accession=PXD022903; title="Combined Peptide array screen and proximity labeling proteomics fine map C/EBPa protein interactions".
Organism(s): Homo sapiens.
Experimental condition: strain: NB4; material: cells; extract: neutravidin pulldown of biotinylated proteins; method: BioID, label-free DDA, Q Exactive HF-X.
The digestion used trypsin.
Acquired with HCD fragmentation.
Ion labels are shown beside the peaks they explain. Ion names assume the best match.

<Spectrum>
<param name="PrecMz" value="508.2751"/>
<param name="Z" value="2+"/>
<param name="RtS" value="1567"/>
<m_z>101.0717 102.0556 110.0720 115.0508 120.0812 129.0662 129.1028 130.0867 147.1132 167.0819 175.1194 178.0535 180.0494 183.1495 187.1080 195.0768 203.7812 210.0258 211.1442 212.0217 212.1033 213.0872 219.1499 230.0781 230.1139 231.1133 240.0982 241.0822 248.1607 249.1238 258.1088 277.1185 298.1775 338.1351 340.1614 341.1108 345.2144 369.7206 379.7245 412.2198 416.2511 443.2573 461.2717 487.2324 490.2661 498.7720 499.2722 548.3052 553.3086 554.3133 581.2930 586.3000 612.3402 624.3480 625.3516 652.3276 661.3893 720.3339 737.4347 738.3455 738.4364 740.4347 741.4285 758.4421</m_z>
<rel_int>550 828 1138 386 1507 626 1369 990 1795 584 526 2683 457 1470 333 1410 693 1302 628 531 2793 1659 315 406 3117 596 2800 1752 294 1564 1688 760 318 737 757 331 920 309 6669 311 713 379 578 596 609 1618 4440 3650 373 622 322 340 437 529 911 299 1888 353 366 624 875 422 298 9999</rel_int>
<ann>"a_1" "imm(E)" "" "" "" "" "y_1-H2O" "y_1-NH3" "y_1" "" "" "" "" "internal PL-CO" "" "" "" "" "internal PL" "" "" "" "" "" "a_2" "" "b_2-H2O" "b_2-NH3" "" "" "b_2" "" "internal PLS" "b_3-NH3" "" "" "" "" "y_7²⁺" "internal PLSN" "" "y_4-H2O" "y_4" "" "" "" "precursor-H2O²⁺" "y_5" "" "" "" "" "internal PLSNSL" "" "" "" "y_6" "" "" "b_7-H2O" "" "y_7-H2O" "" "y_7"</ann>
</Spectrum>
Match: QEPLSNSLK, 0.99
PTMs: none
Formula: C43H74N12O16
Monoisotopic mass: 1014.5346 Da
Error: +1.1 ppm
Cleavages seen: 5 of 8
Protein: Transcriptional regulator Kaiso (ZBTB33, Q86T24)
Protein's organism: Homo sapiens
Precursor neutral mass: 1014.536 Da